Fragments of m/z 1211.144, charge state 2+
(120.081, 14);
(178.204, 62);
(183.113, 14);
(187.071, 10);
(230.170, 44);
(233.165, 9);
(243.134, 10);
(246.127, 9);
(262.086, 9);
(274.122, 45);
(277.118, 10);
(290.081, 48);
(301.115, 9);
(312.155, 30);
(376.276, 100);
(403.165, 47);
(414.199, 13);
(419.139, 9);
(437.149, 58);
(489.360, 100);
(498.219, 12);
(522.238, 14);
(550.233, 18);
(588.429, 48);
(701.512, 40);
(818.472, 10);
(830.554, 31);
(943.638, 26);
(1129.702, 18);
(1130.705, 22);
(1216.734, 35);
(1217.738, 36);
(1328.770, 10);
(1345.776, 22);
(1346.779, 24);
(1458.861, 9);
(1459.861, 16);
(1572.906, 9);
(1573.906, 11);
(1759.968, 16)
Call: IC(cam)EFLGENLESGELELVLK(tmt), confident, 99%
Mods: carbamidomethylation on C2 and a TMT 6/10/11-plex tag on K19 | Share of listed intensity explained: 85% | Backbone bonds with an ion: 14 of 18 | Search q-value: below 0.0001 | Protein's organism: Mus musculus
Labelled peaks: 120.081 is imm(F), 187.071 is int GE, 230.170 is whole tag, 243.134 is int LE, 246.127 is a2, 262.086 is int C(cam)E-CO, 274.122 is b2, 277.118 is int EF, 290.081 is int C(cam)E, 301.115 is int GEN, 376.276 is y1, 403.165 is b3, 414.199 is int LGEN, 419.139 is int C(cam)EF-H2O, 437.149 is int C(cam)EF, 489.360 is y2, 522.238 is a4, 550.233 is b4, 588.429 is y3, 701.512 is y4, 830.554 is y5, 943.638 is y6, 1129.702 is y8, 1130.705 is y8 M+1, 1216.734 is y9, 1217.738 is y9 M+1, 1345.776 is y10, 1346.779 is y10 M+1, 1458.861 is y11, 1459.861 is y11 M+1, 1572.906 is y12, 1573.906 is y12 M+1

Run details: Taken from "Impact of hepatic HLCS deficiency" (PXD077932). The sample analysed here came from Mus musculus. Liver lysed in 8 M urea/TEAB, digested with LysC and trypsin, TMT 10-plex labelled, basic pH reverse-phase fractionation into 24 fractions, each run 2 h on Easy nLC 1200 with Orbitrap Fusion Lumos, HCD MS2. Experimental condition: run type: fraction series; material: liver; genotype: Hlcs floxed; time: 24 h fasted; tmt mix: eGFP-injected control and iCre-injected Hlcs liver knockout; fraction: 14. The digesting enzyme was trypsin. Fragmentation by HCD; spectra measured on Orbitrap Fusion Lumos.